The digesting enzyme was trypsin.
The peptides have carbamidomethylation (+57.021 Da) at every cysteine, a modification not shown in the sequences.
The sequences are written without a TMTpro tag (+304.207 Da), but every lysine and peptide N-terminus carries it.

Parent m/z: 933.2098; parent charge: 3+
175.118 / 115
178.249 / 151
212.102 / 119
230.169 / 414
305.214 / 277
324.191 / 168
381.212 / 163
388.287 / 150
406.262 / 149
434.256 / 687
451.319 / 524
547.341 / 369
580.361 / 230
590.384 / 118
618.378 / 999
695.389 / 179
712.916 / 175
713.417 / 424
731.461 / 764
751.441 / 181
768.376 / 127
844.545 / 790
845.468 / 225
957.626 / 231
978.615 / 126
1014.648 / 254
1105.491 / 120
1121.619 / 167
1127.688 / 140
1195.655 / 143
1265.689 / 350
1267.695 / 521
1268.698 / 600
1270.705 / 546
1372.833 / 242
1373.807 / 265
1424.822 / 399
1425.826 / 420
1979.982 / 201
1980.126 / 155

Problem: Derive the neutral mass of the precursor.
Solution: The calculation (m/z − 1.00728) × 3 returns 2796.608 Da.

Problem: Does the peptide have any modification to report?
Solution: None.

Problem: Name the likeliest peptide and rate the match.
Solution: ELAILLGMLDPAEKDEK (confidence 0.99)

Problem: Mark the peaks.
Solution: intact tag (305.214), a1 (406.262), b1 (434.256), y1 (451.319), b2 (547.341), y2 (580.361), a3 (590.384), b3 (618.378), y3 (695.389), y7²⁺ (712.916), b4 (731.461), b5 (844.545), PAEKD internal (845.468), b6 (957.626), b7 (1014.648), y4 (1127.688), b10 (1373.807), y7 (1424.822), y7 iso1 (1425.826)

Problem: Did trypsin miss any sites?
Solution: Uncut after K14; total 1.

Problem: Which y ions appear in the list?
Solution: y1, y2, y3, y4 and y7.

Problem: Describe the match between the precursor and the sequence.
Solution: m/z calculated: 933.2116. Resulting error: -1.9 ppm.

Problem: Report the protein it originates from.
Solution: Peroxiredoxin-6 (PRDX6, P30041), residues 109 to 125.